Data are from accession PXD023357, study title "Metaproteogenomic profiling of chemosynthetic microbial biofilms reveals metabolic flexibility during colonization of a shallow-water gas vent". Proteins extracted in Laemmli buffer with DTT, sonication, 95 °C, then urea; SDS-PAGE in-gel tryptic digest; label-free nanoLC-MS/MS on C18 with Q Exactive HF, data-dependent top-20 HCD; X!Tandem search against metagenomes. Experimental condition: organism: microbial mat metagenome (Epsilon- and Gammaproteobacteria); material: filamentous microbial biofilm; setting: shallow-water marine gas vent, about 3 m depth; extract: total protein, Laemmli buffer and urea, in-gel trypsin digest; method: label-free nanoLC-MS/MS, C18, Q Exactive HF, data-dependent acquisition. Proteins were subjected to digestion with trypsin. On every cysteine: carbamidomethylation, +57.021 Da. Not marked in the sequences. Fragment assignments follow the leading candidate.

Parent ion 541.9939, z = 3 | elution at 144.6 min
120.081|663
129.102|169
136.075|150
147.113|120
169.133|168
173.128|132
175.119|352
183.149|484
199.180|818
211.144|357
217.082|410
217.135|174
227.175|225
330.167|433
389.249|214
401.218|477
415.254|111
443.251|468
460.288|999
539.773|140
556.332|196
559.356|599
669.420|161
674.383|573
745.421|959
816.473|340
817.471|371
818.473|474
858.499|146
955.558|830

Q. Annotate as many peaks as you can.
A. 175.119 = y1, 389.249 = y3, 460.288 = y4, 559.356 = y5, 674.383 = y6, 745.421 = y7, 858.499 = y8, 955.558 = y9, 227.175 = b2, 443.251 = b4, 556.332 = b5, 669.420 = b6, 199.180 = a2, 415.254 = a4, 183.149 = int. IP-CO, 211.144 = int. IP, 217.082 = int. SE, 330.167 = int. ISE

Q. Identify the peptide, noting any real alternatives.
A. LISEIIPLADVAITR [0.99]

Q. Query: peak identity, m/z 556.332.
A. m/z 556.332 is due to b5, that is, the first 5 residues (LISEI), charge 1+.

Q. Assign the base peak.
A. For m/z 460.288, the assignment is y4: the last 4 residues (AITR), charge 1+.

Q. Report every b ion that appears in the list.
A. b2, b4, b5 and b6.

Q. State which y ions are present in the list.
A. y1, y3, y4, y5, y6, y7, y8 and y9.